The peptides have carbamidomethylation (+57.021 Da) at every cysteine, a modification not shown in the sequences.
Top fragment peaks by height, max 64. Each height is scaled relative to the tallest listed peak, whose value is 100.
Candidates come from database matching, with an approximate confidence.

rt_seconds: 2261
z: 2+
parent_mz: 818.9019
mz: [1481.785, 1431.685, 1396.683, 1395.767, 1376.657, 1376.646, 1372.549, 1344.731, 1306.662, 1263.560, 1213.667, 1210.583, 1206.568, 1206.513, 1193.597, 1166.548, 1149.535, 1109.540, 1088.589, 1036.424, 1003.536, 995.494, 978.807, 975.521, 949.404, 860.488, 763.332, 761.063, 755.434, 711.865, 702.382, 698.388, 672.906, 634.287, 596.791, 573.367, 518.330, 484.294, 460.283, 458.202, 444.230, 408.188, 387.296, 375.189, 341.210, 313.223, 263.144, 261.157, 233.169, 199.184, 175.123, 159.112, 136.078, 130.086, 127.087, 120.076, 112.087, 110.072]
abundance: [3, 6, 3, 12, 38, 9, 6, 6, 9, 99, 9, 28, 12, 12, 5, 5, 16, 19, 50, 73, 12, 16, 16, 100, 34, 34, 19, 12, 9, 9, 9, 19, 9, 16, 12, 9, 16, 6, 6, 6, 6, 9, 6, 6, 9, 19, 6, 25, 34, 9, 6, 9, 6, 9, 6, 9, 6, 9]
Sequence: LFIGGISWETNEDR
Reliability: very high
Next best: none close
Mods: none
Elemental formula: C73H109N19O24
Mass error: -0.0 ppm
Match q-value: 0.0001
Neutral mass: 1635.789 Da
Order not fixed by the main ion series: L1-F2, T10-R14
Explained peaks: 112.087 [imm R-NH3] | 233.169 [a2+] | 261.157 [b2+] | 634.287 [y5+] | 763.332 [y6+] | 949.404 [y7+] | 1003.536 [b9+] | 1036.424 [y8+] | 1149.535 [y9+] | 1263.560 [y11+] | 1376.646 [y12+]

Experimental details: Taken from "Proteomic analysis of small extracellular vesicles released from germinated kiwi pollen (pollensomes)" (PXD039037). Derived from Actinidia chinensis. The sample: material: extracellular vesicles from pollen; treatment: germinated pollen; medium: germination medium (10% sucrose, boric acid, calcium nitrate). Digestion of the proteins employed trypsin. The instrument in this experiment was TripleTOF 6600.